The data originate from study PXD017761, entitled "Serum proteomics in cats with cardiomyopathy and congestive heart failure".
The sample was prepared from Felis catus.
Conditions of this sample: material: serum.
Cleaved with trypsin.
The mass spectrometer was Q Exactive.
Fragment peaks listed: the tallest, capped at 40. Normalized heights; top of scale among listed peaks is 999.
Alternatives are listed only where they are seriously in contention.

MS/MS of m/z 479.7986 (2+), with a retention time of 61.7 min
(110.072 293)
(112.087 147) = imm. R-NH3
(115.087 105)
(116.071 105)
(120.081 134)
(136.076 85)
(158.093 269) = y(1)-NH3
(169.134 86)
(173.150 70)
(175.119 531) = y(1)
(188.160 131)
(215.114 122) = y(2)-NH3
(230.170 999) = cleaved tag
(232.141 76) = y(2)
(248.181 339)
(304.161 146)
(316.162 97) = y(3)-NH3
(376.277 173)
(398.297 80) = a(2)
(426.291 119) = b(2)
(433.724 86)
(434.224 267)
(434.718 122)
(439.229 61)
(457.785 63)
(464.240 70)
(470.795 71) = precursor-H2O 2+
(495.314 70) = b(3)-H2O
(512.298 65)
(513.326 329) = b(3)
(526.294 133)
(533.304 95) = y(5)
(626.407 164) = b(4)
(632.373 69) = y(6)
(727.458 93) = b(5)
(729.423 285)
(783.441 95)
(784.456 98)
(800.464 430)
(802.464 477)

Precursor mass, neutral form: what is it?
Neutral mass: 957.583 Da; formula: (m/z − 1.00728) × 2.

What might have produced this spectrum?
(+229.16)-PVSLTGR, confident

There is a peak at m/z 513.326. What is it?
mz=513.326; ion=b(3); description=the first 3 residues (PVS), charge 1+

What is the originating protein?
Serpin domain-containing protein (SERPINF2, A0ABI8AJH7), residues 198 to 204.

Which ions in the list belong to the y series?
y1, y2, y5 and y6.

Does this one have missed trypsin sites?
Zero.